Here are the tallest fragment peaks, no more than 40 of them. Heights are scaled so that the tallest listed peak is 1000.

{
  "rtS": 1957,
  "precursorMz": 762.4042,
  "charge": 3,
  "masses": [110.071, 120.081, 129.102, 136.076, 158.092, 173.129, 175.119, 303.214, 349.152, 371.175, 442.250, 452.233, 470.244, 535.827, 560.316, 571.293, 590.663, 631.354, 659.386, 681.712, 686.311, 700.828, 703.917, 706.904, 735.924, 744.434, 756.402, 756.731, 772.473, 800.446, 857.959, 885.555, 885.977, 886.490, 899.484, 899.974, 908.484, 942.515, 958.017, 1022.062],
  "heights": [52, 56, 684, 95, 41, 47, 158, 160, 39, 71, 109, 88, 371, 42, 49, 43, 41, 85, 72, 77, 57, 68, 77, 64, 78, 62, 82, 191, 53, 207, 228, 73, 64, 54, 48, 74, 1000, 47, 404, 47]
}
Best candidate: [Gln->pyro-Glu]-QMKVTDETVRNDLINLEKR
Conf.: secure, 99%
Runners-up: n/a
Modified residues: cyclisation to pyroglutamate on the N-terminus
Formula: C96H165N29O33S
Protein match: Transcriptional regulator, DeoR family (Amuc_0468, B2UNT6)
Residues: 29-47
Species: Akkermansia muciniphila
Ions assigned:
mz,ion
158.092,y1-NH3
175.119,y1
303.214,y2
371.175,b3
442.250,a4
452.233,b4-H2O
470.244,b4
571.293,b5
659.386,y5
681.712,y17(3+)
700.828,b12(2+)
735.924,y12(2+)
756.402,parent-H2O(3+)
756.731,parent-NH3(3+)
772.473,y6
800.446,y13(2+)
857.959,y14(2+)
885.555,y7
899.484,y15-H2O(2+)
899.974,y15-NH3(2+)
908.484,y15(2+)
958.017,y16(2+)
1022.062,y17(2+)

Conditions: The origin of the sample is Akkermansia muciniphila ATCC BAA-835. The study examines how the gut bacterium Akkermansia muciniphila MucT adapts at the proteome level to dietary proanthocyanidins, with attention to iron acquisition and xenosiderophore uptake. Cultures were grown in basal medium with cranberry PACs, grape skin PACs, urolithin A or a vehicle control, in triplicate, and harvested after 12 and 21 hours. Sample conditions: strain: MucT (ATCC BAA-835); material: cells; medium: basal medium; treatment: vehicle control; time: 21 h. Digestion enzyme: trypsin. MS instrument: Orbitrap Exploris 480 | fragmentation: HCD.